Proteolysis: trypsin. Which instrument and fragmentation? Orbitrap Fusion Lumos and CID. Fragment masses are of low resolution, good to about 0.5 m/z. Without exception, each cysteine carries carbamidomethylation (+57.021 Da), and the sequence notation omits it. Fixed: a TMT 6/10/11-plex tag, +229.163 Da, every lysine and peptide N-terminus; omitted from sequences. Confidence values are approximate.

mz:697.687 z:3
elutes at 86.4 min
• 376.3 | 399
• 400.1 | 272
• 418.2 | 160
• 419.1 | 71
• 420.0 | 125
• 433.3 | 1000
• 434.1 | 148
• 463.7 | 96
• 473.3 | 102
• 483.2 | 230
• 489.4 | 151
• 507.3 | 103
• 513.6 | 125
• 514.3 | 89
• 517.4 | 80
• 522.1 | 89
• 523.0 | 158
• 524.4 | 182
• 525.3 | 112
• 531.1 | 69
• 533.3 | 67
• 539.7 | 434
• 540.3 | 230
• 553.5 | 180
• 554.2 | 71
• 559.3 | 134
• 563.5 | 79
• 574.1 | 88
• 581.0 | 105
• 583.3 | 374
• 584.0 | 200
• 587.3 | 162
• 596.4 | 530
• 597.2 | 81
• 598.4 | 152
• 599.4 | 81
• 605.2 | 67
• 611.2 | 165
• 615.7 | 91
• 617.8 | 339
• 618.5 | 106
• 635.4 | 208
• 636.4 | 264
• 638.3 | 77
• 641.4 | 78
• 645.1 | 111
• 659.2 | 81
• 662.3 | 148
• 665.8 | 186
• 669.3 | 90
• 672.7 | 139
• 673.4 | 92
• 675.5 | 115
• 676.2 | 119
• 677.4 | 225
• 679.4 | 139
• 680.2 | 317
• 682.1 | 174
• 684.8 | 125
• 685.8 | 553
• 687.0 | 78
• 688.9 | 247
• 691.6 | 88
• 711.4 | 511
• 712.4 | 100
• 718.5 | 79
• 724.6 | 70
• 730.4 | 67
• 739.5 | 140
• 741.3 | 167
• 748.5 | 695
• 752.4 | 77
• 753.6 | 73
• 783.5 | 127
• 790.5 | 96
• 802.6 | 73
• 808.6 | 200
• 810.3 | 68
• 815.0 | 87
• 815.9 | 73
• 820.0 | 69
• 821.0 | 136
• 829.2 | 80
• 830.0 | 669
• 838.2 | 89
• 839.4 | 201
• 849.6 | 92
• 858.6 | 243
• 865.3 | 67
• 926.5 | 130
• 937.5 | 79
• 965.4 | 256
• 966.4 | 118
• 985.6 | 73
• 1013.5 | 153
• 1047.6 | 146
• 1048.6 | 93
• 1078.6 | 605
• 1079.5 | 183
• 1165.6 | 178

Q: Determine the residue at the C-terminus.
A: Lysine, symbol K.

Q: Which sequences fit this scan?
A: YMSPEQISSQDYGK
Reliability: confident, 99%
Close rivals: none

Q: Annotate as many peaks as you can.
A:
376.3 → y(1)
433.3 → y(2)
434.1 → y(2) isotope
507.3 → y(7)++
539.7 → b(7)++
583.3 → a(3) or b(8)++
596.4 → y(3)
597.2 → y(3) isotope
617.8 → b(9)-H2O++
711.4 → y(4)
712.4 → y(4) isotope
748.5 → b(11)++
830.0 → b(12)++
839.4 → y(5)
858.6 → b(13)++
926.5 → y(6)
937.5 → a(6)
965.4 → b(6)
966.4 → b(6) isotope
1013.5 → y(7)
1078.6 → b(7)
1079.5 → b(7) isotope
1165.6 → b(8)